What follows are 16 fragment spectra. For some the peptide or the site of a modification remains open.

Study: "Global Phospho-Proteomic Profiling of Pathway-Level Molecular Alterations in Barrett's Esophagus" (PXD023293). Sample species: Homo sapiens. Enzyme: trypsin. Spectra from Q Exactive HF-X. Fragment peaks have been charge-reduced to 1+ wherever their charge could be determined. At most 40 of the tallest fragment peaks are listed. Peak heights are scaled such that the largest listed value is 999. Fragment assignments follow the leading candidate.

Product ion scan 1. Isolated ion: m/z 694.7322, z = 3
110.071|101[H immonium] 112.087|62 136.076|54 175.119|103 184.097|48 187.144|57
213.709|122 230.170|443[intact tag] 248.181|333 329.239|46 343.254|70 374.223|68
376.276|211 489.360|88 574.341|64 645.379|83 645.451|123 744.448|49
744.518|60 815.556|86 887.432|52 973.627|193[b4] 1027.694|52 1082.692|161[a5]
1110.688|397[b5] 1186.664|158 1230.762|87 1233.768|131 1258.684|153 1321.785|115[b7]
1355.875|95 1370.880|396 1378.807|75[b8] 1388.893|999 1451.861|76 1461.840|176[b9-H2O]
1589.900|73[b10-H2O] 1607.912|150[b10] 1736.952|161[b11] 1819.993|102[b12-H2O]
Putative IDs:
#1 (+229.16)-C(+57.02)IIK(+229.16)HPNGTQETIL (prob. 55%)
#2 other (prob. 45%)

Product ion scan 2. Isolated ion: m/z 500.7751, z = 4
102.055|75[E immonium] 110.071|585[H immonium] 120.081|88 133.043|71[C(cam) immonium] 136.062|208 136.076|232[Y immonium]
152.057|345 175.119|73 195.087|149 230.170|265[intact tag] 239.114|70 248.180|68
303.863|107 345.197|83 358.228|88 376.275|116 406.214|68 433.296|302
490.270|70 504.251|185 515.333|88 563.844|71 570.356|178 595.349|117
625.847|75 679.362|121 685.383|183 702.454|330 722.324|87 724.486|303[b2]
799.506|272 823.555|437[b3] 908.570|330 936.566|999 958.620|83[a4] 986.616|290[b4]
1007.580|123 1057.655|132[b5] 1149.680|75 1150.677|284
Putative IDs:
#1 (+229.16)-HK(+229.16)VYAC(+57.02)EVTHQGL (prob. 35%)
#2 other (prob. 65%)

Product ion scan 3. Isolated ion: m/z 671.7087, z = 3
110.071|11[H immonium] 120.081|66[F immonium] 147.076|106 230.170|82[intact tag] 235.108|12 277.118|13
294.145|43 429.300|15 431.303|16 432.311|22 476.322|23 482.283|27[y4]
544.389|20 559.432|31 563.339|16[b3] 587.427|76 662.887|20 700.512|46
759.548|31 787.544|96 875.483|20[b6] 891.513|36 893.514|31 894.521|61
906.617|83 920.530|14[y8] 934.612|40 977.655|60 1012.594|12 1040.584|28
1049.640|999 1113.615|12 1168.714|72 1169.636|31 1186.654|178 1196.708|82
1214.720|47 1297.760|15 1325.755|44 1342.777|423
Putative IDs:
#1 (+229.16)-LYGPTNFAPIIN(+0.98)HVAR (prob. 55%)
#2 other (prob. 45%)

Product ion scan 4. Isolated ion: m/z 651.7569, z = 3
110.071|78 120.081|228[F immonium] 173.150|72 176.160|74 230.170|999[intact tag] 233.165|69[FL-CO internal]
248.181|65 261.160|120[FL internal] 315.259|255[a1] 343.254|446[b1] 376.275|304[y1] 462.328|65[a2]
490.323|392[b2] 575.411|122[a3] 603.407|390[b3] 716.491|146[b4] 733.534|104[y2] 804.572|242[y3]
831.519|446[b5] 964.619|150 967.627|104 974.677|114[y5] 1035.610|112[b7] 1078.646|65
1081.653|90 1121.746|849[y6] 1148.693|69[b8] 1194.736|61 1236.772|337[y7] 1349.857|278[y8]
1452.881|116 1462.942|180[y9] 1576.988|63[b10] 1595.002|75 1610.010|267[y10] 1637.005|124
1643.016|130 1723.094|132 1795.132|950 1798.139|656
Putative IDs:
#1 (+229.16)-LFLIDFGLAK(+229.16)K(+229.16) at M+1 (prob. 99%)
Cleavages seen: 10 of 10

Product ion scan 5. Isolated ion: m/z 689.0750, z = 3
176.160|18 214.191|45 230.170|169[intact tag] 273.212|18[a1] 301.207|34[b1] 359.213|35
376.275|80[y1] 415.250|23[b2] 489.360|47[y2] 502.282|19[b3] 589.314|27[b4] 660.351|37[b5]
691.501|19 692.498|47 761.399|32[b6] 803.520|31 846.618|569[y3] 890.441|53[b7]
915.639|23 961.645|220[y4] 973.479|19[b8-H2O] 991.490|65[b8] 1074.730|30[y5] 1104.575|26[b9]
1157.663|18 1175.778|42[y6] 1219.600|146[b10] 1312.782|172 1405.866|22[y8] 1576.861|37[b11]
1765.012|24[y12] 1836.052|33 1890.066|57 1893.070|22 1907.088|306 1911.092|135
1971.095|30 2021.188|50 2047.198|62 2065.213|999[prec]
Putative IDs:
#1 (+229.16)-ANSSATETIN(+0.98)K(+229.16)LK(+229.16) (prob. 99%)
Cleavages seen: 12 of 12

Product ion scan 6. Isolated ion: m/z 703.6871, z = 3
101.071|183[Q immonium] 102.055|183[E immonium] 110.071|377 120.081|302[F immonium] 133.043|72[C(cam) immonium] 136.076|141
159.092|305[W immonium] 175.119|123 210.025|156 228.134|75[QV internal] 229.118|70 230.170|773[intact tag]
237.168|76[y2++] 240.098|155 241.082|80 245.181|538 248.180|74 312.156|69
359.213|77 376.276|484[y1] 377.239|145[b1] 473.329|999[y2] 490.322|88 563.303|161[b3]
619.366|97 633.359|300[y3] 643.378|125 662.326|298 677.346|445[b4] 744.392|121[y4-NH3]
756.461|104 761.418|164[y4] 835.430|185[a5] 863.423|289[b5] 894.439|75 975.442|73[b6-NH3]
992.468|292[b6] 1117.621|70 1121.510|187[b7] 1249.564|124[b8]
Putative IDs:
#1 (+229.16)-FGENWEEQVQC(+57.02)PK(+229.16) (prob. 99%)
Cleavages seen: 11 of 12; Specificity: one end was not made by the enzyme

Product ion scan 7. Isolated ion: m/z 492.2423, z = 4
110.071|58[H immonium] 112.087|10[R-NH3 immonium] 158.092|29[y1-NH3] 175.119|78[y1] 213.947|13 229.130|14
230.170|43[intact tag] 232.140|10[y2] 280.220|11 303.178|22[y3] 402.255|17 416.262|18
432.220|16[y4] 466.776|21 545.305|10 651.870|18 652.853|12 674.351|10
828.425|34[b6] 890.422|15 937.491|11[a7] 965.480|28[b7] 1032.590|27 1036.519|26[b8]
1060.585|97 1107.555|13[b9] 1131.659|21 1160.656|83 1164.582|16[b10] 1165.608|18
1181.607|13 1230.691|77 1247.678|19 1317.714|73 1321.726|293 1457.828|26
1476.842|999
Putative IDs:
#1 (+229.16)-FGQ(+0.98)GAHHAAGQAGNEAGR (prob. 80%)
#2 other (prob. 20%)

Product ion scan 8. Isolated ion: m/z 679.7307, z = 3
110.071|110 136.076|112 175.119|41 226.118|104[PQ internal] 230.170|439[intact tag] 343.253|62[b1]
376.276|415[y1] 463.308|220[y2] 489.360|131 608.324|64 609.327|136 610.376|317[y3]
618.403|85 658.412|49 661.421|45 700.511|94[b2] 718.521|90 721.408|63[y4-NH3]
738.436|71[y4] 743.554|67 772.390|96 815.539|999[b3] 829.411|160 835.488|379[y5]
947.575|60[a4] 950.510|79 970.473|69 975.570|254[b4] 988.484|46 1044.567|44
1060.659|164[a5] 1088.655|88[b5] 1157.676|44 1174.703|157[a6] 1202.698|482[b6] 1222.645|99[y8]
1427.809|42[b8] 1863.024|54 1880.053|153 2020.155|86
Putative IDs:
#1 (+229.16)-IK(+229.16)N(+0.98)C(+57.02)LNPQFSK(+229.16) (prob. 99%)
Cleavages seen: 10 of 10

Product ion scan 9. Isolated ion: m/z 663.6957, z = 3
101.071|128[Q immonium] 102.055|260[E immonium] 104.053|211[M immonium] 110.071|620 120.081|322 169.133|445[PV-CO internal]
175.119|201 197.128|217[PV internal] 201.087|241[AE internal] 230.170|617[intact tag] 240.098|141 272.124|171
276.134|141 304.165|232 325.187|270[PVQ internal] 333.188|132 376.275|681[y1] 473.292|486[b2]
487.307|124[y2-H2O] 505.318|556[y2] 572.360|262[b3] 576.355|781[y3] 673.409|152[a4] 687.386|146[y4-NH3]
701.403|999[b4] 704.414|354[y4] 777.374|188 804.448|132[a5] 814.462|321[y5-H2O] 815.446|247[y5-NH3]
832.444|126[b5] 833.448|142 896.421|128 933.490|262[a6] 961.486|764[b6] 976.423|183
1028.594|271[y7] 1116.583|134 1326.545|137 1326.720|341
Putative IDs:
#1 K(+229.16)DVEMEPVQQAEK(+229.16) (prob. 98%)
Cleavages seen: 9 of 12

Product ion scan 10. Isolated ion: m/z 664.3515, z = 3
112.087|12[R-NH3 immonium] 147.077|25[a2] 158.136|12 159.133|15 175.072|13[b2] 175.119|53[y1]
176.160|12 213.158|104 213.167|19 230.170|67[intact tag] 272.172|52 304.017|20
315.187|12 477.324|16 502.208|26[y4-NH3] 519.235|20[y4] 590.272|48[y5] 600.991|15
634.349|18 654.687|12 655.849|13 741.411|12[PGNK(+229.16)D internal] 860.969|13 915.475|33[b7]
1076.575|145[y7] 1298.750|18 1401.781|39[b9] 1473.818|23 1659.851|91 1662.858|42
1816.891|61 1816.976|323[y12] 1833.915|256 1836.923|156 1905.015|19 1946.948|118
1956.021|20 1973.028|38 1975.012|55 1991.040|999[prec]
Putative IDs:
#1 SSPGNK(+229.16)DK(+229.16)EAPC(+57.02)SR (prob. 80%)
#2 other (prob. 20%)

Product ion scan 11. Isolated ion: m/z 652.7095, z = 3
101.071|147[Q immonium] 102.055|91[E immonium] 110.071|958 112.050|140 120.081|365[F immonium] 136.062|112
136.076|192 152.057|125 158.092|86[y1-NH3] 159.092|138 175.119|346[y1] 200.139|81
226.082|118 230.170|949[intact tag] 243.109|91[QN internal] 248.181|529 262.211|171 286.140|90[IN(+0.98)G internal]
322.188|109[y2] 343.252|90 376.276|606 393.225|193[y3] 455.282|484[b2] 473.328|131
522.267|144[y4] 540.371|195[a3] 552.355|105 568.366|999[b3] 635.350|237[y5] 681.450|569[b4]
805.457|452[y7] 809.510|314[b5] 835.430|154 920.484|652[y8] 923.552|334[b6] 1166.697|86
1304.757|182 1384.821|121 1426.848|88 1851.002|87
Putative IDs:
#1 (+229.16)-PQLLQNIN(+0.98)GIIEAFR (prob. 90%)
Cleavages seen: 12 of 14

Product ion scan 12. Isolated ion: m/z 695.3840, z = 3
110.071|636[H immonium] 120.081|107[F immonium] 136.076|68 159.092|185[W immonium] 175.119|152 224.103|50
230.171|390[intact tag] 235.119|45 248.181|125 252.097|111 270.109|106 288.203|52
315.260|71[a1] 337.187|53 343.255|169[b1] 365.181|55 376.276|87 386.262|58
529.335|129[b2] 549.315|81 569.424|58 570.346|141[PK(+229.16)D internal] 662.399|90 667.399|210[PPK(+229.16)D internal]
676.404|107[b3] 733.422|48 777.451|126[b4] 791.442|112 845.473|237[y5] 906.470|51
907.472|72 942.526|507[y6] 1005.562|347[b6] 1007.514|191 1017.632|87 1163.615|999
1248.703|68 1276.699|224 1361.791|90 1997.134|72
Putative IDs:
#1 (+229.16)-LWFTLDHPPK(+229.16)DWA (prob. 99%)
Cleavages seen: 7 of 12; Specificity: one end was not made by the enzyme

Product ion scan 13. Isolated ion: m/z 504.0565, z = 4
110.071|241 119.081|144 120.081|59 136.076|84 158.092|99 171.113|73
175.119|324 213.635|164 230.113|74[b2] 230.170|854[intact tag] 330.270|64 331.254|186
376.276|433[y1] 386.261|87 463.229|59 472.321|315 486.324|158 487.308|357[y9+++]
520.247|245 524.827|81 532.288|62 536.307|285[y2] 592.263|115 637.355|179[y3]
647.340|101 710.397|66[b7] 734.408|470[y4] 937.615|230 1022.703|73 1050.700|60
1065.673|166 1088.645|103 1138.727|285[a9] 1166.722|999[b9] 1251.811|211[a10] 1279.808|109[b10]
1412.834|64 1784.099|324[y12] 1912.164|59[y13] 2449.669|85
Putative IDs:
#1 TQARPVGVK(+229.16)IPTC(+57.02)K(+229.16) (prob. 99%)
Cleavages seen: 9 of 13

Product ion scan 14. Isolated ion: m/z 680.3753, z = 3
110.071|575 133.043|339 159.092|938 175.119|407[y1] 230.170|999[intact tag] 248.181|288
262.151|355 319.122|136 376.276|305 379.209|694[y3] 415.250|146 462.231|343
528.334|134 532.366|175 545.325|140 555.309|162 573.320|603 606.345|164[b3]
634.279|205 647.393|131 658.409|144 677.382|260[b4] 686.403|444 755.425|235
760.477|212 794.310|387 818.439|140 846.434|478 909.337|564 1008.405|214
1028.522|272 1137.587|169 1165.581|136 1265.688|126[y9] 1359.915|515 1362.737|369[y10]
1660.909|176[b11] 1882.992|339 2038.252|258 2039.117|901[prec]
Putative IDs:
#1 (+229.16)-FQTAPPGK(+229.16)YPN(+0.98)GFR (prob. 70%)
#2 other (prob. 30%)

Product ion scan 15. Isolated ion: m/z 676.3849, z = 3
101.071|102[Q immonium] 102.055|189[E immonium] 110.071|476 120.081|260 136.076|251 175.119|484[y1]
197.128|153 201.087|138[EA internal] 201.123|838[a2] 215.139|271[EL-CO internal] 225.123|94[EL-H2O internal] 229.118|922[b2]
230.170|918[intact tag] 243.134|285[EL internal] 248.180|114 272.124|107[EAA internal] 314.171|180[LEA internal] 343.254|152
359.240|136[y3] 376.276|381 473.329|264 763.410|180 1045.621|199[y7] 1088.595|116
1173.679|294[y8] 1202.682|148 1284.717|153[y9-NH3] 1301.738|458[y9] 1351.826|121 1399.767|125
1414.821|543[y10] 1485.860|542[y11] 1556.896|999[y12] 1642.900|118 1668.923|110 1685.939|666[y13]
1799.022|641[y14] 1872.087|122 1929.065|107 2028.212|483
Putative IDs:
#1 VELEAALQQAK(+229.16)EELAR (prob. 99%)
Cleavages seen: 10 of 15

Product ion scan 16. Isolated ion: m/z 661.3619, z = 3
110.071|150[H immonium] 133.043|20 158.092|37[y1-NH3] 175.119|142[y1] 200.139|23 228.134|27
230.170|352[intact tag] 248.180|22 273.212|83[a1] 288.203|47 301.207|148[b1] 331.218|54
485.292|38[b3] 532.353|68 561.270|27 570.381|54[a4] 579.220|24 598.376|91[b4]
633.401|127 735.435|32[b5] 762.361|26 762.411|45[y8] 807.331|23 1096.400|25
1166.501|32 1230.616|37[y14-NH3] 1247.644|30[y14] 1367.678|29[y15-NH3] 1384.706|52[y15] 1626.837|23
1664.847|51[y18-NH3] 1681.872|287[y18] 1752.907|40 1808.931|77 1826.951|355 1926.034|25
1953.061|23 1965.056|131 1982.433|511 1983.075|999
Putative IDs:
#1 (+229.16)-APSIHGGSGGR(+14.02)GVSVSSAR (prob. 35%)
#2 other (prob. 65%)